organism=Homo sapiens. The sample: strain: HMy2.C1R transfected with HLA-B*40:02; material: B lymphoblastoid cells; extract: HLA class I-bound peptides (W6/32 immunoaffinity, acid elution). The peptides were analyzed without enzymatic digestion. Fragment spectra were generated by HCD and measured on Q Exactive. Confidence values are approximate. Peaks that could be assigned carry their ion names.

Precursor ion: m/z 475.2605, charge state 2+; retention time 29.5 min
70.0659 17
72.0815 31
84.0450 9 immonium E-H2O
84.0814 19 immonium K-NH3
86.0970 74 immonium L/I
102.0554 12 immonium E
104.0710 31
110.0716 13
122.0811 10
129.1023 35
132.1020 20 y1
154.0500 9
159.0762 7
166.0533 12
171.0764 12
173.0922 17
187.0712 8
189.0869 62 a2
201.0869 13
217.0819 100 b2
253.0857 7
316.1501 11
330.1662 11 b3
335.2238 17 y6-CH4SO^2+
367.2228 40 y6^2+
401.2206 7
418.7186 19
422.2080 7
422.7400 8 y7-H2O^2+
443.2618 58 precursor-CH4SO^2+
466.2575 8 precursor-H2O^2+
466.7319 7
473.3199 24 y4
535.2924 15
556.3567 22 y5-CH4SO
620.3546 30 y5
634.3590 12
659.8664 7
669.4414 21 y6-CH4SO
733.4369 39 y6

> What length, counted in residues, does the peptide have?
8 residues long.

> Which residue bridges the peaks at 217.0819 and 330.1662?
Taking the difference yields 113.0843, in agreement with leucine or isoleucine (L/I), residue mass 113.0841.

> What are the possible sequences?
SELM(ox)GRKL, 98%